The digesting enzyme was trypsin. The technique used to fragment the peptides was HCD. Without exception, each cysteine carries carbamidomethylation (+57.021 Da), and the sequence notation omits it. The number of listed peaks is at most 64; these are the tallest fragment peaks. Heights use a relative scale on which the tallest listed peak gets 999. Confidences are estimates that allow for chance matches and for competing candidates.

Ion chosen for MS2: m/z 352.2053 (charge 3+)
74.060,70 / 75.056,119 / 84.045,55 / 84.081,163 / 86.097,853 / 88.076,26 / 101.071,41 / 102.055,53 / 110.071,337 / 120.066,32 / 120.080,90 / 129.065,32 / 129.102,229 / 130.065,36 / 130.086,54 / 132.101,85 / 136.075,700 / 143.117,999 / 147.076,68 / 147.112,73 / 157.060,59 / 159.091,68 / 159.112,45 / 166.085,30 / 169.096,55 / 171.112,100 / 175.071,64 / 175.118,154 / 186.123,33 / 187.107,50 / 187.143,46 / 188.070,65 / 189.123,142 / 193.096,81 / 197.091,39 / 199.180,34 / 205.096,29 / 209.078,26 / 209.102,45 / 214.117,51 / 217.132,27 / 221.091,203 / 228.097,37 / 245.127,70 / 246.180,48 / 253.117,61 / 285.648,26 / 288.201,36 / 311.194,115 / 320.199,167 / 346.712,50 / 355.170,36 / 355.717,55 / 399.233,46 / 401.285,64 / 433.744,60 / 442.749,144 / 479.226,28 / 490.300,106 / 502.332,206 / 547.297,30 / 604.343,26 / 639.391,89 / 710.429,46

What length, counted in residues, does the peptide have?
A total of 10 residues.

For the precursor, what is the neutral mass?
In daltons, 1053.594, from (m/z − 1.00728) × 3.

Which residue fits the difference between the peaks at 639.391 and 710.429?
That is a gap of 71.038, so it matches alanine (A) (residue mass 71.037).

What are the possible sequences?
GISSAHTLLR (0.99)

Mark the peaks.
* 74.060 = imm(T)
* 86.097 = imm(L/I)
* 110.071 = imm(H)
* 143.117 = a2
* 147.076 = SS-CO internal
* 157.060 = SS-H2O internal
* 171.112 = b2
* 175.071 = SS internal
* 175.118 = y1
* 209.102 = AH internal
* 288.201 = y2
* 311.194 = y5-H2O²⁺
* 320.199 = y5²⁺
* 346.712 = y6-H2O²⁺
* 355.717 = y6²⁺
* 399.233 = y7²⁺
* 401.285 = y3
* 433.744 = y8-H2O²⁺
* 442.749 = y8²⁺
* 502.332 = y4
* 639.391 = y5
* 710.429 = y6

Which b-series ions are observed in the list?
b2.

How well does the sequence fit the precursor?
The computed m/z is 352.2050; the error is therefore +0.9 ppm.